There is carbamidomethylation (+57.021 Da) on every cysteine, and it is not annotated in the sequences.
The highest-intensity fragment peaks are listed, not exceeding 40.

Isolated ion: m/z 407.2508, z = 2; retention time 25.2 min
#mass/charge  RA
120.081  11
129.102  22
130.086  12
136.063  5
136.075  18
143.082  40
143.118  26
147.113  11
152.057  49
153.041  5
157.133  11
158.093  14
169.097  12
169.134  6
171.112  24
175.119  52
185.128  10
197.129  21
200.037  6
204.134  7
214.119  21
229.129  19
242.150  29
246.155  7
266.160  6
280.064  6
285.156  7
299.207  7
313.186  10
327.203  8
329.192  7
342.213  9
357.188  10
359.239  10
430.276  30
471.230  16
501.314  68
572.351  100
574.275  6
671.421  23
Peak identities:
175.12 → y1
246.16 → y2
359.24 → y3
430.28 → y4
501.31 → y5
572.35 → y6
671.42 → y7
143.08 → b2
242.15 → b3
313.19 → b4
158.09 → y1-NH3
229.13 → y2-NH3
342.21 → y3-NH3
143.12 → AV-CO internal
157.13 → AL-CO internal
171.11 → AV internal
185.13 → AL internal
214.12 → AAA internal
327.20 → AAAL internal
First choice: AAVAAALAR
How sure: toss-up, 50%
Could also be: AAVAAAIAR, toss-up, 50%
I/L variants: identical fragment masses.

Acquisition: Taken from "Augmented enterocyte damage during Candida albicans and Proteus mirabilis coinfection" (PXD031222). Organisms in this study: Candida albicans and Proteus mirabilis HI4320. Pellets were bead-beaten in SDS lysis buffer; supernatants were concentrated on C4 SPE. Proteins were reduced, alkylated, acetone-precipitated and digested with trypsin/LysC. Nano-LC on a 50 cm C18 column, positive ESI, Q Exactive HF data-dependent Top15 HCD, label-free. Sample details: strain: HI4320; medium: KBM cell culture medium; treatment: none (unconditioned medium); time: 5 h. The protease used was trypsin. The experiment used Q Exactive HF as its mass spectrometer.